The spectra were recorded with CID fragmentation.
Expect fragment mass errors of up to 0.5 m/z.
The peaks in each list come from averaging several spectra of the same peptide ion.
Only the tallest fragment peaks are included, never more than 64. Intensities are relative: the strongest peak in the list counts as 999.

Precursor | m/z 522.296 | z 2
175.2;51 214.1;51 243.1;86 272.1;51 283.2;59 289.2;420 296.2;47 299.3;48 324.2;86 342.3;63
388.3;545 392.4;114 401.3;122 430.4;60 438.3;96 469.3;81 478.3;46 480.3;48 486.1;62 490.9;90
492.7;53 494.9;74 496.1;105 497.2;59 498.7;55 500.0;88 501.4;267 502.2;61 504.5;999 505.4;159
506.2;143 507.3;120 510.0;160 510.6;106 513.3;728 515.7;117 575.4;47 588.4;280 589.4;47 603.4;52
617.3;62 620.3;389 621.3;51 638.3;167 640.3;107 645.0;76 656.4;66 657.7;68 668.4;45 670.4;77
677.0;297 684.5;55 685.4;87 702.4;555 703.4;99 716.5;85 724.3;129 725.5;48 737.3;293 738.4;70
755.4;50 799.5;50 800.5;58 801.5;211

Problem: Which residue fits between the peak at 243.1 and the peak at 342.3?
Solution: Gap 99.2: valine (V), residue mass 99.1.

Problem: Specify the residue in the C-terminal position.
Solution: Arginine, R.

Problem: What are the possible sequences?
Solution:
1) ELVNSLVNR, very strong

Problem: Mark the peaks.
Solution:
- prec-H2O++, 513.3
- y6, 702.4
- y3, 388.3
- y2, 289.2
- y5, 588.4
- y4, 501.4
- y7, 801.5
- b6-H2O, 638.3
- y7++, 401.3
- y6 M+1, 703.4
- b4-H2O, 438.3
- y6-NH3, 685.4
- b3-H2O, 324.2
- b2, 243.1
- b6, 656.4
- b3, 342.3
- y4 M+1, 502.2
- y6-H2O, 684.5
- y1, 175.2
- b7, 755.4
- y5 M+1, 589.4

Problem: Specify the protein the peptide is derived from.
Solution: Probable nucleoporin C890.06 (SPAC890.06, Q9URX8), residues 782 to 790.

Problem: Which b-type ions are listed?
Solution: b2, b3, b6 and b7.

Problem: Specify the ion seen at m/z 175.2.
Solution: The ion observed at m/z 175.2 is y1. It represents the last residue (R), charge 1+.